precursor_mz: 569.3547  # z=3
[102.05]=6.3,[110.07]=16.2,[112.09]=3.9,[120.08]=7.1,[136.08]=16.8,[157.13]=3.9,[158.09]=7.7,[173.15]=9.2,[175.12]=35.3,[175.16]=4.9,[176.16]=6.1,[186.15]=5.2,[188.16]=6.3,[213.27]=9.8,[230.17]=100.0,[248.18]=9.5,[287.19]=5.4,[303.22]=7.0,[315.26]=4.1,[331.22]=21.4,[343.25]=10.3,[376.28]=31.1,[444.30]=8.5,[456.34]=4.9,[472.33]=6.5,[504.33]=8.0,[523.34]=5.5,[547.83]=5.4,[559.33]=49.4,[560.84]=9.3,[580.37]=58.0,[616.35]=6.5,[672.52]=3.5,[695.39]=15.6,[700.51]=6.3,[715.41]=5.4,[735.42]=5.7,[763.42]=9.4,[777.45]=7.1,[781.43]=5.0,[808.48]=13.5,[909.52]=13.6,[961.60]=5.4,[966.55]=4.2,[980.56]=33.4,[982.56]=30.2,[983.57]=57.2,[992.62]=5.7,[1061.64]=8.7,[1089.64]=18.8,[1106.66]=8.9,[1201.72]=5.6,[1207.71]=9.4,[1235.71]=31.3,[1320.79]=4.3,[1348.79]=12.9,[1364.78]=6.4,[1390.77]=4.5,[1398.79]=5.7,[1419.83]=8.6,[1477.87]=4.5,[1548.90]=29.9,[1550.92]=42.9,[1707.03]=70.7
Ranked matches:
  [TMT6plex]-K[TMT6plex]MLEEIQK[TMT6plex] (prob. 65%)
  [TMT6plex]-TLRRTSLC[Carbamidomethyl]LK[TMT6plex] (prob. 5%)
Measured neutral mass: 1705.042 Da
Fragment annotation for the first candidate: immonium E 102.05, whole tag 230.17, y1 376.28, y2 504.33, a5 1061.64, b5 1089.64

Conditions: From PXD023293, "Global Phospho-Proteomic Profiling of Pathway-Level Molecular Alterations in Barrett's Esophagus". Biological source: Homo sapiens. Experimental condition: material: esophageal biopsy; multiplexed: Barrett's esophagus, paired adjacent normal and non-Barrett's control biopsies. Digestion protease: trypsin. The peptides were measured on Q Exactive HF-X. Where isotope peaks gave a fragment's charge, it was converted to its singly charged m/z.